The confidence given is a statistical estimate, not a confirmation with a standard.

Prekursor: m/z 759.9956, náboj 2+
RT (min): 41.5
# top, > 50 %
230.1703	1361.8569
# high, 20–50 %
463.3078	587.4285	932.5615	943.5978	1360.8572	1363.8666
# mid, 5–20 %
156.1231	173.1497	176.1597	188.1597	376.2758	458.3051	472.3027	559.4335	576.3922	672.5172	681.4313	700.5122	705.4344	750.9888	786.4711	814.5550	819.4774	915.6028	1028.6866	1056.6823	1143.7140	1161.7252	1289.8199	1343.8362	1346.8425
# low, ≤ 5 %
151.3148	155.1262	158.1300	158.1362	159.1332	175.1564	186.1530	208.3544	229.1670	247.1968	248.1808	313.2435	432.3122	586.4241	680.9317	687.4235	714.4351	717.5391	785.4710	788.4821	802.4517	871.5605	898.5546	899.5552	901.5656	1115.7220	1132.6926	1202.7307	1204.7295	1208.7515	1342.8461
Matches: {"(+229.16)-K(+229.16)LNEISK(+229.16)": 0.98}
PTMs: a TMT 6/10/11-plex tag on the N-terminus, a TMT 6/10/11-plex tag on K1 and a TMT 6/10/11-plex tag on K7
Monoisotopic mass: 1517.9750 Da
Share of listed intensity explained: 55%
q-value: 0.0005
Peak assignments:
  376.2758 y(1)
  463.3078 y(2)
  576.3922 y(3)
  705.4344 y(4)
  819.4774 y(5)
  932.5615 y(6)
  587.4285 b(1)
  700.5122 b(2)
  814.5550 b(3)
  943.5978 b(4)
  472.3027 b(4)²⁺
  1056.6823 b(5)
  1143.7140 b(6)
  687.4235 y(4)-H2O
  802.4517 y(5)-NH3
  559.4335 a(1)
  672.5172 a(2)
  915.6028 a(4)
  1028.6866 a(5)
  1115.7220 a(6)
  750.9888 prec-H2O²⁺
  230.1703 tag ion

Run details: The sample comes from Homo sapiens. The sample: run type: fraction series; material: cells; fraction: 6. The protease here was trypsin. How were the spectra acquired? On Q Exactive HF, using HCD.